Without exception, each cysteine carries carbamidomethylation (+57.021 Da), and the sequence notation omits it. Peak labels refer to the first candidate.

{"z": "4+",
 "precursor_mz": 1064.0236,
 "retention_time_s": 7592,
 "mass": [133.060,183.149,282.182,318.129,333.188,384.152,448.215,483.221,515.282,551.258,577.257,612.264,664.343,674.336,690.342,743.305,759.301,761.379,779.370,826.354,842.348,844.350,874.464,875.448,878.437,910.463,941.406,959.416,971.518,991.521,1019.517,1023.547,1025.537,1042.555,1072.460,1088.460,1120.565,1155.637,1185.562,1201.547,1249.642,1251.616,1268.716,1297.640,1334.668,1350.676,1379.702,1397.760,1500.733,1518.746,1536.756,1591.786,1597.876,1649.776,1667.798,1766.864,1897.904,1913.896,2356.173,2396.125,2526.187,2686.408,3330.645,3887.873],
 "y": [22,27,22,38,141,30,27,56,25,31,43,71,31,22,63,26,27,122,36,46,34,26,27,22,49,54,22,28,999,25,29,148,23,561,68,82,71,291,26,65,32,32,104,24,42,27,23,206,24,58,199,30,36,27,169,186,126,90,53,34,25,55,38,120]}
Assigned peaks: internal-IAP at 282.182, b3 at 318.129, y3 at 333.188, internal-PGDN at 384.152, y4 at 448.215, internal-PGDNV at 483.221, y5 at 577.257, internal-PGDNVE at 612.264, b7 at 674.336, y6 at 690.342, y7 at 761.379, y8 at 874.464, b9 at 910.463, y9 at 971.518, b10 at 1023.547, y10 at 1042.555, y11 at 1155.637, b12 at 1249.642, y12 at 1268.716, y13 at 1397.760, b15-H2O at 1518.746, b15 at 1536.756, y15 at 1597.876, b16-H2O at 1649.776, b16 at 1667.798, b17 at 1766.864, b18 at 1897.904, y22 at 2356.173
Interpretation: TTDVTGVVHLPEGTEMVMPGDNVEM[Oxidation]TVELIAPIAIEDGTR
Est. probability: 0.75
Not ruled out: TTDVTGVVHLPEGTEMVM[Oxidation]PGDNVEMTVELIAPIAIEDGTR (0.20)
The site of the modification is ambiguous.
Source protein: Elongation factor Tu (tuf, P64028)
Taxon: Staphylococcus aureus
Neutral mass: 4252.065 Da

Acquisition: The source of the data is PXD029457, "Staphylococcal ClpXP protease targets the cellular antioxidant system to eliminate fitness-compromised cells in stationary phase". Species: Staphylococcus aureus. The digesting enzyme was trypsin. The measurements were made on Orbitrap Fusion Lumos.